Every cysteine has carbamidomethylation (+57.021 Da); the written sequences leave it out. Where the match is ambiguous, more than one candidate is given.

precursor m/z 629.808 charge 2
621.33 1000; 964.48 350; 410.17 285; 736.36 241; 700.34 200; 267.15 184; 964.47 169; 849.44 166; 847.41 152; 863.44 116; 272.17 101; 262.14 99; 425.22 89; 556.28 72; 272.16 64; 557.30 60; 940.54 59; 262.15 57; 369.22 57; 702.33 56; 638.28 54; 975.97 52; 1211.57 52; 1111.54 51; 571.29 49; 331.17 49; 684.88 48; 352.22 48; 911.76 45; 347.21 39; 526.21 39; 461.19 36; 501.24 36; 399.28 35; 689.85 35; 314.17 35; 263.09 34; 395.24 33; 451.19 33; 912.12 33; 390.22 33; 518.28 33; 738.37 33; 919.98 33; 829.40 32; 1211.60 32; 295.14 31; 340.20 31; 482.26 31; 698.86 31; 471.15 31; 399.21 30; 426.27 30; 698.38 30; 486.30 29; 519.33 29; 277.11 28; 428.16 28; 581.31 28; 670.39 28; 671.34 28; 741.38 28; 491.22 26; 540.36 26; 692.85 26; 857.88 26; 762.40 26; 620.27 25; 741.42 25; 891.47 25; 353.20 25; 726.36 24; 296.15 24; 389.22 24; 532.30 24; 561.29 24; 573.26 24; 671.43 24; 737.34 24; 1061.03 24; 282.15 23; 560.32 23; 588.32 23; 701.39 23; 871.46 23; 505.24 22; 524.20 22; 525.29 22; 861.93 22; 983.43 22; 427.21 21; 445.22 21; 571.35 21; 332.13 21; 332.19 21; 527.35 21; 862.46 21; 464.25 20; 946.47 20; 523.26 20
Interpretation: FFDLDPVYSR, probability 99%
Chemical formula: C60H83N13O17
Theoretical neutral mass: 1257.6030 Da
Matched intensity: 42%
Protein: S-adenosylmethionine-dependent methyltransferase (CCNA_03449, A0A0H3CDB0)
Species: Caulobacter vibrioides
Measured neutral mass: 1257.601 Da
Stretches of unproven order: P6-V7, S9-R10
Interpreted peaks: y2 (262.15), a2 (267.15), b2 (295.14), b3 (410.17), y3 (425.22), b4-H2O (505.24), b4 (523.26), y9^2 (556.28), b5-H2O (620.27), y5 (621.33), b5 (638.28), y6 (736.36), y7 (849.44), y8-H2O (946.47), y8 (964.47), y9 (1111.54)
Likely interfering peptide: FGIAQALIGDPR, charge 2, m/z 629.35; its peaks: y2 (272.17), b4 (389.22), y5 (557.30), y6 (670.39), b7 (701.39), y7 (741.42)

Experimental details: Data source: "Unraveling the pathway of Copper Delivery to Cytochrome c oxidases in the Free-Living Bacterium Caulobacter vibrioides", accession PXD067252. Taxonomy: Caulobacter vibrioides NA1000. Enzymatic digestion was performed using trypsin. Tandem mass spectra were obtained on timsTOF Pro.